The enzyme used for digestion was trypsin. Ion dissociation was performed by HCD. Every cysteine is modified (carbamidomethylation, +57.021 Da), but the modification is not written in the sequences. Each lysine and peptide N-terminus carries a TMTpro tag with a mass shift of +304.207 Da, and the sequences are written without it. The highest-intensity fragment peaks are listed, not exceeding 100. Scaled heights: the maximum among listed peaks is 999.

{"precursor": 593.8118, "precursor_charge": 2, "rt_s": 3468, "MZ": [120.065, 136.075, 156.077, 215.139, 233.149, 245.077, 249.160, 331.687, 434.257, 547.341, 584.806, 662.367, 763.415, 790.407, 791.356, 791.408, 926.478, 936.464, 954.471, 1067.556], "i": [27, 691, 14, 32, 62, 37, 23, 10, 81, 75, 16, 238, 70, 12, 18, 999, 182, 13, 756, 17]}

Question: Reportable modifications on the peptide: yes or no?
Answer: Modifications to report: none.

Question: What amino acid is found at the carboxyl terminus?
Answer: Residue: threonine (T).

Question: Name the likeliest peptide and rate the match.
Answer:
1. EIDEYIT [99%]

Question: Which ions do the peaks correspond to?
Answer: 120.065: y1, 233.149: y2, 434.257: b1, 547.341: b2, 662.367: b3, 791.408: b4, 954.471: b5, 1067.556: b6, 215.139: y2-H2O, 936.464: b5-H2O, 763.415: a4, 926.478: a5, 584.806: prec-H2O(2+), 245.077: int DE, 136.075: Imm-Y

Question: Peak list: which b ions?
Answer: b1, b2, b3, b4, b5 and b6.

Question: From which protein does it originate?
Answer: Receptor expression-enhancing protein 2 (Reep2, Q8VCD6), residues 102 to 108.